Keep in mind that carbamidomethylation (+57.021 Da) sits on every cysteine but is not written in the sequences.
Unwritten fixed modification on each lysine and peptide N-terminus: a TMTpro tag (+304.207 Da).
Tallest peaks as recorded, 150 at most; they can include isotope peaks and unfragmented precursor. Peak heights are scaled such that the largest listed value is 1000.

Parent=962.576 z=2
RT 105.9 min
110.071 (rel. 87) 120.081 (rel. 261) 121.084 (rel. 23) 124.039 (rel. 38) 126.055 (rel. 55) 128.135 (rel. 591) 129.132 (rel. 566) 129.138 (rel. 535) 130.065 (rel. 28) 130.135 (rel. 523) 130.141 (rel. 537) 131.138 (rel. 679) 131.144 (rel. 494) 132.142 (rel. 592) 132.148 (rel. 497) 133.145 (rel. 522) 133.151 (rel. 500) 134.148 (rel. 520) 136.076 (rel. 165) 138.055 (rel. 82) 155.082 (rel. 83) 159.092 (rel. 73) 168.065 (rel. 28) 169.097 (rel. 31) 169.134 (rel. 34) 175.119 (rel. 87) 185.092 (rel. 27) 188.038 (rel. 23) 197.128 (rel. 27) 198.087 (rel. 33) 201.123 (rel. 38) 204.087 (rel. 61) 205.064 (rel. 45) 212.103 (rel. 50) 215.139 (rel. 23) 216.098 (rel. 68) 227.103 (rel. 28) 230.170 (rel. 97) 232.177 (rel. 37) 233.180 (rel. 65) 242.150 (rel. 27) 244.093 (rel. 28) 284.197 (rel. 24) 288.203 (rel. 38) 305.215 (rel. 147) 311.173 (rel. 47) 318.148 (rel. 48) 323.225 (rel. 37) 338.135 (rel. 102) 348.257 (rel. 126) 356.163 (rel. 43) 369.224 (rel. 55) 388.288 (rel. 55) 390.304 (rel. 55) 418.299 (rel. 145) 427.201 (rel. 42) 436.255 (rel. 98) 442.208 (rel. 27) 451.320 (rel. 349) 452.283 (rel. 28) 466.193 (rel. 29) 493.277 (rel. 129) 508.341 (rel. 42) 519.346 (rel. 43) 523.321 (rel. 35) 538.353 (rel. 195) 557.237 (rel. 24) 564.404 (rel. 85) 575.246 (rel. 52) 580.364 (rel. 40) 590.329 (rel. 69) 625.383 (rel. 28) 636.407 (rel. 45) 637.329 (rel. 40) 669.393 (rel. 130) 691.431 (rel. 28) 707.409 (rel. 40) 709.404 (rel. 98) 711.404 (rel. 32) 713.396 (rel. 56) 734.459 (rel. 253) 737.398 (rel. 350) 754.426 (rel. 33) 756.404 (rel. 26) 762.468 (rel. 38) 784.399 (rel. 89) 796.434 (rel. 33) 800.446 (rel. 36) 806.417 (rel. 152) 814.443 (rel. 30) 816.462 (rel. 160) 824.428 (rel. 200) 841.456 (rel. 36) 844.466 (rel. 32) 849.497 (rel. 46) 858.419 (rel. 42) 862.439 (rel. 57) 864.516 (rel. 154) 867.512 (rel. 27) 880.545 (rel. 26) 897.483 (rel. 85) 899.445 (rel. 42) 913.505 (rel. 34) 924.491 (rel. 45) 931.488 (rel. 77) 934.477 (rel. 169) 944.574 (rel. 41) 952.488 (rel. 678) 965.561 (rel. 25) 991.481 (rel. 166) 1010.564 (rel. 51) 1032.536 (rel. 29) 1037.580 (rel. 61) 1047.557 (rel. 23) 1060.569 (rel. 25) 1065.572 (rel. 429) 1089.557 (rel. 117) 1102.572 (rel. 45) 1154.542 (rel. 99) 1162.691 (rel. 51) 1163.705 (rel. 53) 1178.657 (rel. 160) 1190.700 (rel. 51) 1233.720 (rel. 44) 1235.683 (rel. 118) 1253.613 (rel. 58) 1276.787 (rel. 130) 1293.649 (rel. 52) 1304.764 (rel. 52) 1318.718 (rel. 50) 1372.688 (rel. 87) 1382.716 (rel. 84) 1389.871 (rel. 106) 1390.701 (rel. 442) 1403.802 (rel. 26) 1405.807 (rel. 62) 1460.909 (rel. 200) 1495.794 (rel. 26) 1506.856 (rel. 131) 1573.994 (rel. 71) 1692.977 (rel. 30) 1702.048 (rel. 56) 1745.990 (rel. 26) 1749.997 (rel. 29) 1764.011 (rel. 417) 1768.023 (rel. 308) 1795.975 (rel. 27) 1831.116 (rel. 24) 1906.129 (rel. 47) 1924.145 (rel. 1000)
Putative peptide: LTTAASLLDVFVLTR (0.90)
Molecular formula: C82[13C]7H151N19[15N]2O25
Explained intensity: 48%
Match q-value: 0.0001
Observed mass: 1923.137 Da
Order not shown by the fragments: L7-D9, V10-T14
Explained peaks:
* 120.081 = imm F
* 121.084 = imm F 13C
* 128.135 = reporter
* 129.132 = reporter
* 129.138 = reporter
* 130.135 = reporter
* 130.141 = reporter
* 131.138 = reporter
* 131.144 = reporter
* 132.142 = reporter
* 132.148 = reporter
* 133.145 = reporter
* 133.151 = reporter
* 134.148 = reporter
* 175.119 = y1
* 305.215 = cleaved tag
* 390.304 = a1
* 418.299 = b1
* 519.346 = b2
* 691.431 = b4
* 734.459 = y6
* 762.468 = b5
* 849.497 = b6
* 944.574 = b7-H2O
* 1162.691 = y10
* 1190.700 = b9
* 1233.720 = y11
* 1304.764 = y12
* 1405.807 = y13
* 1506.856 = y14
* 1924.145 = precursor

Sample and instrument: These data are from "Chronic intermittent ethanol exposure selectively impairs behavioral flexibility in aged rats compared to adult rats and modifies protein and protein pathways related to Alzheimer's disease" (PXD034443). Taxon: Rattus norvegicus. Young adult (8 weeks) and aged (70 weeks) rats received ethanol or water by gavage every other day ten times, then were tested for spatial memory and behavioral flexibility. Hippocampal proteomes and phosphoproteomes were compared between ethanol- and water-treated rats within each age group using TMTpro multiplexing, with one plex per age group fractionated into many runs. Recorded for this sample: material: hippocampus; time: aged (70 weeks old at start); tmt mix: ethanol gavage and water gavage rats; fraction: 3. Digestion of the proteins employed trypsin. MS/MS acquired on Q Exactive HF.